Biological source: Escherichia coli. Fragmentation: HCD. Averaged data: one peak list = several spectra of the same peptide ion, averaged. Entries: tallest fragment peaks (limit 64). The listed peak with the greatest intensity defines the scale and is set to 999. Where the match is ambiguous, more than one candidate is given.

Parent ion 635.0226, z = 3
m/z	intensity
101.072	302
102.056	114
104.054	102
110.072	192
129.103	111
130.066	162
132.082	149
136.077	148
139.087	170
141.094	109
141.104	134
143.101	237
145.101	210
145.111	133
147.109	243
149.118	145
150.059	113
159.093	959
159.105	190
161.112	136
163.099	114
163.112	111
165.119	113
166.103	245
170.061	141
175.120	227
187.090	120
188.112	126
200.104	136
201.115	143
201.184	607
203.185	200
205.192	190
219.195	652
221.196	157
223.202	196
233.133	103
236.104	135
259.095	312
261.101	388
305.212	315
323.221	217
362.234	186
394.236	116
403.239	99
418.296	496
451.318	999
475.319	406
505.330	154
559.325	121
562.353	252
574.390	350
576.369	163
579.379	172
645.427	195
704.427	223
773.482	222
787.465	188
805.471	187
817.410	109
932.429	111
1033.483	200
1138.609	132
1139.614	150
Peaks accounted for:
451.318  y(1)
159.093  immonium W
418.296  b(1)
305.212  whole tag
101.072  immonium Q
562.353  y(2)-NH3
704.427  b(4)
787.465  b(5)-H2O
805.471  b(5)
579.379  y(2)
576.369  b(3)
505.330  b(2)
1139.614  b(8) iso1
1138.609  b(8)
Putative IDs:
1. [iTRAQ8plex]-ISAQTFADWQK[iTRAQ8plex], firm, 99%
Formula: C73[13C]14H135N21[15N]2O24; Calculated monoisotopic mass: 1902.0461 Da; Protein's organism: Escherichia coli; Order not fixed by the main ion series: F6-D8